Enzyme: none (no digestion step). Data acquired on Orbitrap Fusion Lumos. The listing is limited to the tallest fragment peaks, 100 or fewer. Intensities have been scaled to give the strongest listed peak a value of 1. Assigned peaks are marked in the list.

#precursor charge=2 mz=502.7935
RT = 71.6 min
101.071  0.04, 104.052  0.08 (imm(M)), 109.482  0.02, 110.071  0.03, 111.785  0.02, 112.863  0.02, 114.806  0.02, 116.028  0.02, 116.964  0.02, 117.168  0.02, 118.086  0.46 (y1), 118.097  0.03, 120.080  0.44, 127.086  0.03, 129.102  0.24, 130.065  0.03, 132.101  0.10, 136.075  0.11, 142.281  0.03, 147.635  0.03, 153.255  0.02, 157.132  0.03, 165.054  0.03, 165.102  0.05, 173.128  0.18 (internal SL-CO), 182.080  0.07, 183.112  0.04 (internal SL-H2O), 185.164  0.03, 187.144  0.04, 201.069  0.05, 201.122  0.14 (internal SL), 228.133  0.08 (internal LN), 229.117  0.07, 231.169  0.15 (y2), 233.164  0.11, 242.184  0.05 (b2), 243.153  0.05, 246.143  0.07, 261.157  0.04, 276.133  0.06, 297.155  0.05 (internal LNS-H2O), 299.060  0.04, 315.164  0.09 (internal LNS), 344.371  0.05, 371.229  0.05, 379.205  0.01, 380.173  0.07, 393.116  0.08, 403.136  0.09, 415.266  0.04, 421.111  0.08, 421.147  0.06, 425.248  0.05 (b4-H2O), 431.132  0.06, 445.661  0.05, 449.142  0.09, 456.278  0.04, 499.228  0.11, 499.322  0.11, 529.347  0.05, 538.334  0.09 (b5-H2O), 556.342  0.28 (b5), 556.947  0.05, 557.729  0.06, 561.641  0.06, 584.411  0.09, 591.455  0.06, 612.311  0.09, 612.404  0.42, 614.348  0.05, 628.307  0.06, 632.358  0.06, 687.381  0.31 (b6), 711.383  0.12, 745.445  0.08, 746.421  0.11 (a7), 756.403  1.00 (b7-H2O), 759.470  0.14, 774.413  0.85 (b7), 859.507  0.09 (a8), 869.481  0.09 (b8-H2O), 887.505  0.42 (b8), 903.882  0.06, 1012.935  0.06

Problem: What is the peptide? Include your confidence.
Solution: KLNSLMSLV (very high)

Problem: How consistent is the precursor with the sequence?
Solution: Using the theoretical m/z of 502.7941, one obtains an error of -1.1 ppm.

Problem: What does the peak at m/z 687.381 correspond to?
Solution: The peak at m/z 687.381 is b6: the first 6 residues (KLNSLM), charge 1+.